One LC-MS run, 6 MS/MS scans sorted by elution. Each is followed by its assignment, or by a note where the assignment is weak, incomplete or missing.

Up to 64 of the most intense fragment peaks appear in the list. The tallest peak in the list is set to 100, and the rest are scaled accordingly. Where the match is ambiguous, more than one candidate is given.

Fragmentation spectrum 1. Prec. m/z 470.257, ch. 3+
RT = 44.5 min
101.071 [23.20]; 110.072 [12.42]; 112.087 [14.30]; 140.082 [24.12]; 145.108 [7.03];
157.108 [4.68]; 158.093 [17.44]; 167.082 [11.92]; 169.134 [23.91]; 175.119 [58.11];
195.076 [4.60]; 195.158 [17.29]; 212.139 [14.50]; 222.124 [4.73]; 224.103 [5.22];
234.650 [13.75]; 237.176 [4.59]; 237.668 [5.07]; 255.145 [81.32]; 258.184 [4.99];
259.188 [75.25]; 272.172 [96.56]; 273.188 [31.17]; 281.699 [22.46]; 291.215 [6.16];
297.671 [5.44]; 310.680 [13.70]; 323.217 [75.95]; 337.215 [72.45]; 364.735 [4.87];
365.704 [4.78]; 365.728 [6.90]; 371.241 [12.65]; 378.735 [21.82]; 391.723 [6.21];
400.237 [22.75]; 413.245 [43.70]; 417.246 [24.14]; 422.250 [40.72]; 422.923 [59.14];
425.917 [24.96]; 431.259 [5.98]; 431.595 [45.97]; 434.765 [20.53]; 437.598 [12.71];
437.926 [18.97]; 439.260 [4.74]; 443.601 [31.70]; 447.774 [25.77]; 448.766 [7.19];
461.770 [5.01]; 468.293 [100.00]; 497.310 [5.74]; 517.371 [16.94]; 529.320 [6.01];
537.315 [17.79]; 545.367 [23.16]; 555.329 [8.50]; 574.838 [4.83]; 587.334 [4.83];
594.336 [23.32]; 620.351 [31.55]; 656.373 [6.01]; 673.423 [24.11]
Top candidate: (+144.10)-K(+144.10)GAQTS(+79.97)PVPR 70%; alternatively (+144.10)-K(+144.10)GAQT(+79.97)SPVPR 25%
Same sequence; the site is what is uncertain.
What each peak is under the best match:
101.071 [23.20] "imm. Q"; 110.072 [12.42] "?"; 112.087 [14.30] "imm. R-NH3"; 140.082 [24.12] "?"; 145.108 [7.03] "tag ion";
157.108 [4.68] "y1-H2O"; 158.093 [17.44] "y1-NH3"; 167.082 [11.92] "?"; 169.134 [23.91] "?"; 175.119 [58.11] "y1";
195.076 [4.60] "?"; 195.158 [17.29] "?"; 212.139 [14.50] "?"; 222.124 [4.73] "?"; 224.103 [5.22] "?";
234.650 [13.75] "y4²⁺"; 237.176 [4.59] "?"; 237.668 [5.07] "b2²⁺"; 255.145 [81.32] "y2-NH3"; 258.184 [4.99] "?";
259.188 [75.25] "?"; 272.172 [96.56] "y2"; 273.188 [31.17] "b3²⁺"; 281.699 [22.46] "?"; 291.215 [6.16] "?";
297.671 [5.44] "?"; 310.680 [13.70] "?"; 323.217 [75.95] "?"; 337.215 [72.45] "b4²⁺"; 364.735 [4.87] "?";
365.704 [4.78] "?"; 365.728 [6.90] "?"; 371.241 [12.65] "y3"; 378.735 [21.82] "b5-H2O²⁺"; 391.723 [6.21] "?";
400.237 [22.75] "?"; 413.245 [43.70] "?"; 417.246 [24.14] "?"; 422.250 [40.72] "b6-H3PO4²⁺"; 422.923 [59.14] "?";
425.917 [24.96] "?"; 431.259 [5.98] "?"; 431.595 [45.97] "?"; 434.765 [20.53] "?"; 437.598 [12.71] "prec-H3PO4³⁺";
437.926 [18.97] "?"; 439.260 [4.74] "?"; 443.601 [31.70] "?"; 447.774 [25.77] "?"; 448.766 [7.19] "?";
461.770 [5.01] "?"; 468.293 [100.00] "y4"; 497.310 [5.74] "?"; 517.371 [16.94] "a3"; 529.320 [6.01] "?";
537.315 [17.79] "y5-H3PO4"; 545.367 [23.16] "b3"; 555.329 [8.50] "?"; 574.838 [4.83] "?"; 587.334 [4.83] "?";
594.336 [23.32] "?"; 620.351 [31.55] "?"; 656.373 [6.01] "?"; 673.423 [24.11] "b4"

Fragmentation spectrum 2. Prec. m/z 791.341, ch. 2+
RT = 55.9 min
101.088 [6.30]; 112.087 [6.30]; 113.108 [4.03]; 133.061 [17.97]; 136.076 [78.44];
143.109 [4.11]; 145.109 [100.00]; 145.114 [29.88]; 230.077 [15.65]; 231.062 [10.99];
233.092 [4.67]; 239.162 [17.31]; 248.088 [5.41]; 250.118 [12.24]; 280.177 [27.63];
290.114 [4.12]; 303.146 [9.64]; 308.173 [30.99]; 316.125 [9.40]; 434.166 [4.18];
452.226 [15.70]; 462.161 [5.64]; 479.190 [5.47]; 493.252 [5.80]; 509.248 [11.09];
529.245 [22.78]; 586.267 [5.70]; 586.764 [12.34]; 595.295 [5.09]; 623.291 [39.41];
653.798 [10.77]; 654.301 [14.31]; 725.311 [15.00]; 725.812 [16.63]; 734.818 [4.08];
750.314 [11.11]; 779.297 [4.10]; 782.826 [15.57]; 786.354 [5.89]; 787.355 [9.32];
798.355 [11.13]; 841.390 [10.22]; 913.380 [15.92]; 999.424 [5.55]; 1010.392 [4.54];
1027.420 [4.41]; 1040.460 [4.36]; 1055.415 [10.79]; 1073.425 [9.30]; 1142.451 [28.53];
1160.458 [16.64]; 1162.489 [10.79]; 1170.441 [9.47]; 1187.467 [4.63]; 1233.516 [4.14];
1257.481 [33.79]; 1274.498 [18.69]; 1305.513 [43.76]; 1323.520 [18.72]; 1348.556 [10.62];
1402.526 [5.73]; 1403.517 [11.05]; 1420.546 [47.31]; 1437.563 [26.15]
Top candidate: (+144.10)-YSGGNYRDNYDN 99%
Bond coverage: 10 of 11
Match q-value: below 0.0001
Source protein: RNA-binding protein 3 (Rbm3, O89086)
What each peak is:
101.088 [6.30] "?"; 112.087 [6.30] "imm. R-NH3"; 113.108 [4.03] "?"; 133.061 [17.97] "y1"; 136.076 [78.44] "imm. Y";
143.109 [4.11] "?"; 145.109 [100.00] "tag ion"; 145.114 [29.88] "?"; 230.077 [15.65] "y2-H2O"; 231.062 [10.99] "y2-NH3";
233.092 [4.67] "?"; 239.162 [17.31] "?"; 248.088 [5.41] "y2"; 250.118 [12.24] "?"; 280.177 [27.63] "a1";
290.114 [4.12] "?"; 303.146 [9.64] "?"; 308.173 [30.99] "b1"; 316.125 [9.40] "internal SGGN"; 434.166 [4.18] "?";
452.226 [15.70] "b3"; 462.161 [5.64] "?"; 479.190 [5.47] "?"; 493.252 [5.80] "?"; 509.248 [11.09] "b4";
529.245 [22.78] "b8²⁺"; 586.267 [5.70] "b9²⁺"; 586.764 [12.34] "?"; 595.295 [5.09] "a5"; 623.291 [39.41] "b5";
653.798 [10.77] "?"; 654.301 [14.31] "?"; 725.311 [15.00] "b11²⁺"; 725.812 [16.63] "b11²⁺+i"; 734.818 [4.08] "?";
750.314 [11.11] "?"; 779.297 [4.10] "y6-NH3"; 782.826 [15.57] "prec-NH3²⁺"; 786.354 [5.89] "b6"; 787.355 [9.32] "?";
798.355 [11.13] "?"; 841.390 [10.22] "?"; 913.380 [15.92] "?"; 999.424 [5.55] "?"; 1010.392 [4.54] "?";
1027.420 [4.41] "?"; 1040.460 [4.36] "b8-NH3"; 1055.415 [10.79] "y8-H2O"; 1073.425 [9.30] "y8"; 1142.451 [28.53] "?";
1160.458 [16.64] "?"; 1162.489 [10.79] "?"; 1170.441 [9.47] "y10-NH3"; 1187.467 [4.63] "y10"; 1233.516 [4.14] "?";
1257.481 [33.79] "y11-NH3"; 1274.498 [18.69] "y11"; 1305.513 [43.76] "?"; 1323.520 [18.72] "?"; 1348.556 [10.62] "?";
1402.526 [5.73] "?"; 1403.517 [11.05] "?"; 1420.546 [47.31] "?"; 1437.563 [26.15] "?"

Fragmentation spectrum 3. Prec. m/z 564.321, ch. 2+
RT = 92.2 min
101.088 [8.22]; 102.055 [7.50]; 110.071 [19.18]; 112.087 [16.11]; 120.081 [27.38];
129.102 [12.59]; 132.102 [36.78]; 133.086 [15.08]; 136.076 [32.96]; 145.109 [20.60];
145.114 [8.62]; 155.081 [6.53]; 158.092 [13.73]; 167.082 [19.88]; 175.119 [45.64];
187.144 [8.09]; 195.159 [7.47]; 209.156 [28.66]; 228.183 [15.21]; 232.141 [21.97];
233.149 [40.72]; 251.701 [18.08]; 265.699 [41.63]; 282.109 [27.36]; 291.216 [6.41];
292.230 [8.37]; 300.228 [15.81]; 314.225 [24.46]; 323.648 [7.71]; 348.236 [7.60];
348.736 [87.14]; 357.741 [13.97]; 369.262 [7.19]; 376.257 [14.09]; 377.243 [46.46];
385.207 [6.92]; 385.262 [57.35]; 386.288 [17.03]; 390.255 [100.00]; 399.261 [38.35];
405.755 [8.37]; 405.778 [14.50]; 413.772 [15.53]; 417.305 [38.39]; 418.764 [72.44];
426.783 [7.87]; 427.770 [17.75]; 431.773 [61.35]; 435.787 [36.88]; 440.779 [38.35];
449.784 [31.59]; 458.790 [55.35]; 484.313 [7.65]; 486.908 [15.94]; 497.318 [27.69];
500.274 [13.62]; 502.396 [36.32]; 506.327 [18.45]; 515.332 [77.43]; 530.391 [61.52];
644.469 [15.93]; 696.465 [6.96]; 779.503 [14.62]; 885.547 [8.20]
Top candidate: (+144.10)-K(+144.10)LPS(+79.97)TTL 60%; alternatively (+144.10)-K(+144.10)LPST(+79.97)TL 35%
Same sequence; the site is what is uncertain.
Source protein: Ribosomal protein S6 kinase alpha-1 (Rps6ka1, P18653)
What each peak is under the best match:
101.088 [8.22] "?"; 102.055 [7.50] "?"; 110.071 [19.18] "?"; 112.087 [16.11] "?"; 120.081 [27.38] "?";
129.102 [12.59] "?"; 132.102 [36.78] "y1"; 133.086 [15.08] "?"; 136.076 [32.96] "?"; 145.109 [20.60] "tag ion";
145.114 [8.62] "?"; 155.081 [6.53] "?"; 158.092 [13.73] "?"; 167.082 [19.88] "?"; 175.119 [45.64] "?";
187.144 [8.09] "?"; 195.159 [7.47] "?"; 209.156 [28.66] "?"; 228.183 [15.21] "?"; 232.141 [21.97] "?";
233.149 [40.72] "y2"; 251.701 [18.08] "?"; 265.699 [41.63] "?"; 282.109 [27.36] "?"; 291.216 [6.41] "?";
292.230 [8.37] "?"; 300.228 [15.81] "?"; 314.225 [24.46] "?"; 323.648 [7.71] "?"; 348.236 [7.60] "?";
348.736 [87.14] "b4-H3PO4²⁺"; 357.741 [13.97] "?"; 369.262 [7.19] "?"; 376.257 [14.09] "?"; 377.243 [46.46] "?";
385.207 [6.92] "?"; 385.262 [57.35] "?"; 386.288 [17.03] "?"; 390.255 [100.00] "?"; 399.261 [38.35] "b5-H3PO4²⁺";
405.755 [8.37] "?"; 405.778 [14.50] "?"; 413.772 [15.53] "?"; 417.305 [38.39] "b1"; 418.764 [72.44] "?";
426.783 [7.87] "?"; 427.770 [17.75] "?"; 431.773 [61.35] "?"; 435.787 [36.88] "?"; 440.779 [38.35] "?";
449.784 [31.59] "b6-H3PO4²⁺"; 458.790 [55.35] "?"; 484.313 [7.65] "?"; 486.908 [15.94] "?"; 497.318 [27.69] "?";
500.274 [13.62] "y5-H3PO4"; 502.396 [36.32] "a2"; 506.327 [18.45] "?"; 515.332 [77.43] "prec-H3PO4²⁺"; 530.391 [61.52] "b2";
644.469 [15.93] "?"; 696.465 [6.96] "b4-H3PO4"; 779.503 [14.62] "?"; 885.547 [8.20] "?"

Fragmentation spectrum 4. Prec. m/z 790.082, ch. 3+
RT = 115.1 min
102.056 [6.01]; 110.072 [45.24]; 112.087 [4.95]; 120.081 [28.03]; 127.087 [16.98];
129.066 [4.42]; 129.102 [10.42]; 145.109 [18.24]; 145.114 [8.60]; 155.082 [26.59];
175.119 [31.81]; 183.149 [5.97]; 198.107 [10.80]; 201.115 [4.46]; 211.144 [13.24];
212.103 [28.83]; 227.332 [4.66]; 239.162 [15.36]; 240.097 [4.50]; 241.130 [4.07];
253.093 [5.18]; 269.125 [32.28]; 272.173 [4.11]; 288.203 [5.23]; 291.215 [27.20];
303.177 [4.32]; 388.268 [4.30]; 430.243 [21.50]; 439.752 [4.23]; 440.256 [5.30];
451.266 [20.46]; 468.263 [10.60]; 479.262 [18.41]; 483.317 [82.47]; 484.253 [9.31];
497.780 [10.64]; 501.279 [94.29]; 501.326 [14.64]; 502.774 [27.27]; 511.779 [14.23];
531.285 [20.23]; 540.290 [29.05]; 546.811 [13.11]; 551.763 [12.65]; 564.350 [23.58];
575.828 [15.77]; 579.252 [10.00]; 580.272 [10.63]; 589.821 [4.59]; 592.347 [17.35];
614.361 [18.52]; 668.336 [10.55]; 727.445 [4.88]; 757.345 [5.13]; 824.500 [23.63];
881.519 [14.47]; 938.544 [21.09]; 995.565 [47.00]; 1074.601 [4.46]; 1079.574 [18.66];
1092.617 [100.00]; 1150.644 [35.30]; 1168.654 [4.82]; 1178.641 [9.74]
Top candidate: (+144.10)-RLSPPGGS(+79.97)GSGVPGGGPLLPTAGR 85%; alternatively (+144.10)-RLS(+79.97)PPGGSGSGVPGGGPLLPTAGR 15%
Same sequence; the site is what is uncertain.
Bond coverage: 11 of 23
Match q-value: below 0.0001
Source protein: Neuroligin-2 (Nlgn2, Q69ZK9)
What each peak is under the best match:
102.056 [6.01] "?"; 110.072 [45.24] "?"; 112.087 [4.95] "imm. R-NH3"; 120.081 [28.03] "?"; 127.087 [16.98] "internal PG-CO";
129.066 [4.42] "internal AG"; 129.102 [10.42] "?"; 145.109 [18.24] "tag ion"; 145.114 [8.60] "?"; 155.082 [26.59] "internal PG";
175.119 [31.81] "y1"; 183.149 [5.97] "internal PL-CO"; 198.107 [10.80] "?"; 201.115 [4.46] "?"; 211.144 [13.24] "internal PL";
212.103 [28.83] "internal PGG"; 227.332 [4.66] "?"; 239.162 [15.36] "?"; 240.097 [4.50] "?"; 241.130 [4.07] "?";
253.093 [5.18] "?"; 269.125 [32.28] "internal PGGG"; 272.173 [4.11] "?"; 288.203 [5.23] "?"; 291.215 [27.20] "?";
303.177 [4.32] "y3"; 388.268 [4.30] "?"; 430.243 [21.50] "?"; 439.752 [4.23] "b8-H3PO4²⁺"; 440.256 [5.30] "?";
451.266 [20.46] "?"; 468.263 [10.60] "b9-H3PO4²⁺"; 479.262 [18.41] "internal PGGGPL"; 483.317 [82.47] "b3-H2O"; 484.253 [9.31] "y5-NH3";
497.780 [10.64] "?"; 501.279 [94.29] "y5"; 501.326 [14.64] "b3"; 502.774 [27.27] "?"; 511.779 [14.23] "b10-H3PO4²⁺";
531.285 [20.23] "?"; 540.290 [29.05] "b11-H3PO4²⁺"; 546.811 [13.11] "y12²⁺"; 551.763 [12.65] "b10-H2O²⁺"; 564.350 [23.58] "?";
575.828 [15.77] "?"; 579.252 [10.00] "?"; 580.272 [10.63] "b11-H2O²⁺"; 589.821 [4.59] "b12-H3PO4²⁺"; 592.347 [17.35] "?";
614.361 [18.52] "y6"; 668.336 [10.55] "?"; 727.445 [4.88] "y7"; 757.345 [5.13] "?"; 824.500 [23.63] "y8";
881.519 [14.47] "y9"; 938.544 [21.09] "y10"; 995.565 [47.00] "y11"; 1074.601 [4.46] "y12-H2O"; 1079.574 [18.66] "b11-H3PO4";
1092.617 [100.00] "y12"; 1150.644 [35.30] "?"; 1168.654 [4.82] "?"; 1178.641 [9.74] "b12-H3PO4"

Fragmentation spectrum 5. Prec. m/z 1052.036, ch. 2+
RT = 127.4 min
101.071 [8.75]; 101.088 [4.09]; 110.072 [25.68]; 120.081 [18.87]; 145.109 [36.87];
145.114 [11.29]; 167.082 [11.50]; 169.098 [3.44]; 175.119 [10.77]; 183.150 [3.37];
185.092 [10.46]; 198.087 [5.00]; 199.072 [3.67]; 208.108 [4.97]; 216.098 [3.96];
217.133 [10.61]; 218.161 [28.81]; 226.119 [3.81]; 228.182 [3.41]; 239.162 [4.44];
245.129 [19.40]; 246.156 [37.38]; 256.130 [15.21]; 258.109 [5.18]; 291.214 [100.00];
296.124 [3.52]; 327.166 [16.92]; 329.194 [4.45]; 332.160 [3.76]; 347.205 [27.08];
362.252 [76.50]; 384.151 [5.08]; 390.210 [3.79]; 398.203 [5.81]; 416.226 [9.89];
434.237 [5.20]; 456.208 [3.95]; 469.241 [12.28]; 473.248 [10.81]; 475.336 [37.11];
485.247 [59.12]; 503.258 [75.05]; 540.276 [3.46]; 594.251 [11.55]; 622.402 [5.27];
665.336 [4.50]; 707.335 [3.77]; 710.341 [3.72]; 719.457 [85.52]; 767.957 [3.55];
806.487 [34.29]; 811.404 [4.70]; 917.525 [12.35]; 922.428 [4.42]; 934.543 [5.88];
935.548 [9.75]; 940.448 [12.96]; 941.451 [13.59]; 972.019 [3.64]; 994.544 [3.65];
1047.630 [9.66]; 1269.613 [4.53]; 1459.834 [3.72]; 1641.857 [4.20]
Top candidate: (+144.10)-TTSS(+79.97)PTQELQSPFLAK(+144.10) 95%
Bond coverage: 11 of 15
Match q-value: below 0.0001
What each peak is:
101.071 [8.75] "imm. Q"; 101.088 [4.09] "?"; 110.072 [25.68] "?"; 120.081 [18.87] "imm. F"; 145.109 [36.87] "tag ion";
145.114 [11.29] "?"; 167.082 [11.50] "internal SP-H2O"; 169.098 [3.44] "?"; 175.119 [10.77] "?"; 183.150 [3.37] "?";
185.092 [10.46] "internal SP"; 198.087 [5.00] "internal QS-H2O"; 199.072 [3.67] "?"; 208.108 [4.97] "?"; 216.098 [3.96] "internal QS";
217.133 [10.61] "internal PF-CO"; 218.161 [28.81] "a1"; 226.119 [3.81] "?"; 228.182 [3.41] "?"; 239.162 [4.44] "?";
245.129 [19.40] "internal PF"; 246.156 [37.38] "b1"; 256.130 [15.21] "?"; 258.109 [5.18] "internal QE"; 291.214 [100.00] "y1";
296.124 [3.52] "?"; 327.166 [16.92] "internal PTQ"; 329.194 [4.45] "b2-H2O"; 332.160 [3.76] "internal SPF"; 347.205 [27.08] "b2";
362.252 [76.50] "y2"; 384.151 [5.08] "?"; 390.210 [3.79] "?"; 398.203 [5.81] "?"; 416.226 [9.89] "b3-H2O";
434.237 [5.20] "b3"; 456.208 [3.95] "internal PTQE"; 469.241 [12.28] "?"; 473.248 [10.81] "?"; 475.336 [37.11] "y3";
485.247 [59.12] "?"; 503.258 [75.05] "b4-H3PO4"; 540.276 [3.46] "?"; 594.251 [11.55] "?"; 622.402 [5.27] "y4";
665.336 [4.50] "?"; 707.335 [3.77] "?"; 710.341 [3.72] "?"; 719.457 [85.52] "y5"; 767.957 [3.55] "?";
806.487 [34.29] "y6"; 811.404 [4.70] "?"; 917.525 [12.35] "y7-NH3"; 922.428 [4.42] "?"; 934.543 [5.88] "y7";
935.548 [9.75] "?"; 940.448 [12.96] "?"; 941.451 [13.59] "?"; 972.019 [3.64] "?"; 994.544 [3.65] "?";
1047.630 [9.66] "y8"; 1269.613 [4.53] "?"; 1459.834 [3.72] "?"; 1641.857 [4.20] "?"

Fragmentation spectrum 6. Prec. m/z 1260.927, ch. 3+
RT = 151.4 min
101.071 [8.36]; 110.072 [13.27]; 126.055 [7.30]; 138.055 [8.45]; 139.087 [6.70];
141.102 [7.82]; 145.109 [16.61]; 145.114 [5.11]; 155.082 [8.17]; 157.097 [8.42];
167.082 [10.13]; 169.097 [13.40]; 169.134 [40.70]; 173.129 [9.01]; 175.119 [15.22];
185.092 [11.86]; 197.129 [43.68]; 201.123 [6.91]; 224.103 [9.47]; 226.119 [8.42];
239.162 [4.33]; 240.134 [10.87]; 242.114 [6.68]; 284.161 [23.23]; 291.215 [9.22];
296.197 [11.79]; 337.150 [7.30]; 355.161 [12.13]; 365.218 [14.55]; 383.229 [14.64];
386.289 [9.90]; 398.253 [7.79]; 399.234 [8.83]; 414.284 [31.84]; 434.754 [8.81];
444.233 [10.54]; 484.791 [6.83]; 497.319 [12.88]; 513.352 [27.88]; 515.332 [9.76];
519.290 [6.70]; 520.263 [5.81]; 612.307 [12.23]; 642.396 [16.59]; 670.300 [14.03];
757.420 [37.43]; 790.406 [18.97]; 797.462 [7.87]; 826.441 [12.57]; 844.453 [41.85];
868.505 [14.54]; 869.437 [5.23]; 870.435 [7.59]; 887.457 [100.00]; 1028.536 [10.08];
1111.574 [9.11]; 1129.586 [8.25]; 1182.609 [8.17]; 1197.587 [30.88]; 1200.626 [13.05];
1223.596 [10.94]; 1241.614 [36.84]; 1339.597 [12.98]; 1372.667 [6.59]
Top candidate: (+144.10)-VGLVEDSPSTAGDGDDSPVVSLTVPSTS(+79.97)PPSSSGLSR 70%; alternatively (+144.10)-VGLVEDSPSTAGDGDDSPVVSLTVPST(+79.97)SPPSSSGLSR 10%; alternatively (+144.10)-VGLVEDSPSTAGDGDDSPVVSLTVPS(+79.97)TSPPSSSGLSR 10%
Same sequence; the site is what is uncertain.
Source protein: Phosphofurin acidic cluster sorting protein 1 (Pacs1, Q8K212)
What each peak is under the best match:
101.071 [8.36] "?"; 110.072 [13.27] "?"; 126.055 [7.30] "?"; 138.055 [8.45] "?"; 139.087 [6.70] "?";
141.102 [7.82] "?"; 145.109 [16.61] "tag ion"; 145.114 [5.11] "?"; 155.082 [8.17] "?"; 157.097 [8.42] "internal SP-CO";
167.082 [10.13] "internal SP-H2O"; 169.097 [13.40] "?"; 169.134 [40.70] "internal PV-CO"; 173.129 [9.01] "internal SL-CO"; 175.119 [15.22] "y1";
185.092 [11.86] "internal SP"; 197.129 [43.68] "internal PV"; 201.123 [6.91] "internal SL"; 224.103 [9.47] "?"; 226.119 [8.42] "?";
239.162 [4.33] "?"; 240.134 [10.87] "?"; 242.114 [6.68] "?"; 284.161 [23.23] "internal SPV"; 291.215 [9.22] "?";
296.197 [11.79] "internal PVV"; 337.150 [7.30] "?"; 355.161 [12.13] "?"; 365.218 [14.55] "?"; 383.229 [14.64] "internal SPVV";
386.289 [9.90] "a3"; 398.253 [7.79] "?"; 399.234 [8.83] "?"; 414.284 [31.84] "b3"; 434.754 [8.81] "?";
444.233 [10.54] "y9²⁺"; 484.791 [6.83] "?"; 497.319 [12.88] "?"; 513.352 [27.88] "b4"; 515.332 [9.76] "?";
519.290 [6.70] "y5"; 520.263 [5.81] "?"; 612.307 [12.23] "?"; 642.396 [16.59] "b5"; 670.300 [14.03] "y13²⁺";
757.420 [37.43] "b6"; 790.406 [18.97] "y8"; 797.462 [7.87] "?"; 826.441 [12.57] "b7-H2O"; 844.453 [41.85] "b7";
868.505 [14.54] "?"; 869.437 [5.23] "?"; 870.435 [7.59] "y9-NH3"; 887.457 [100.00] "y9"; 1028.536 [10.08] "b9";
1111.574 [9.11] "b10-H2O"; 1129.586 [8.25] "b10"; 1182.609 [8.17] "b11-H2O"; 1197.587 [30.88] "?"; 1200.626 [13.05] "b11";
1223.596 [10.94] "?"; 1241.614 [36.84] "y13-H3PO4"; 1339.597 [12.98] "y13"; 1372.667 [6.59] "b13"

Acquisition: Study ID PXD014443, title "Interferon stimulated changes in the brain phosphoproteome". The origin of the sample is Mus musculus. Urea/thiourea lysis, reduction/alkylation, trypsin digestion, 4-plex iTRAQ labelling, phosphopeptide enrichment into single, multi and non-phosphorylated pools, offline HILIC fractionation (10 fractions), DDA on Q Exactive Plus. Sample conditions: material: primary astrocytes; extract: singly phosphorylated peptides; fraction: 2. Peptides were generated by digestion with trypsin.